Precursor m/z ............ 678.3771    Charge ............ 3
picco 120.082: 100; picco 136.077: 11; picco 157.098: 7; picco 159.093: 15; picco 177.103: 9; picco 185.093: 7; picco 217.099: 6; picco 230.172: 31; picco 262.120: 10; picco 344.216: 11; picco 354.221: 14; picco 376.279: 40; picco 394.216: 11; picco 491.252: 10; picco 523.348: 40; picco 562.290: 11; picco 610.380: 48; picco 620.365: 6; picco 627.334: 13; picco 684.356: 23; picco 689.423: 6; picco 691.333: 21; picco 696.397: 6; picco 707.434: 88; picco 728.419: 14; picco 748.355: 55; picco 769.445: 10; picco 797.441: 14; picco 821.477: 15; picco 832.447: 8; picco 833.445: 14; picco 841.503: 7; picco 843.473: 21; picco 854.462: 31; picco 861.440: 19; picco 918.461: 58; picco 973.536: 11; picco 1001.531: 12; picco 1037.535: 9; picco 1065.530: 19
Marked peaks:
mz,ion
136.077,imm Y
159.093,imm W
230.172,tag ion
728.419,b5
841.503,b6
843.473,y8
Top hit: [TMT6plex]-VIN[Deamidated]GNIYWPATQVATR
Posterior probability: 0.35
Could also be: [TMT6plex]-VINGN[Deamidated]IYWPATQVATR (0.10)
Localization is not certain.
Precursor neutral mass: 2032.109 Da

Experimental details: This one is from Desulfitobacterium hafniense DCB-2. For digestion, trypsin was used. Instrument: Orbitrap Fusion Lumos; fragmentation: HCD.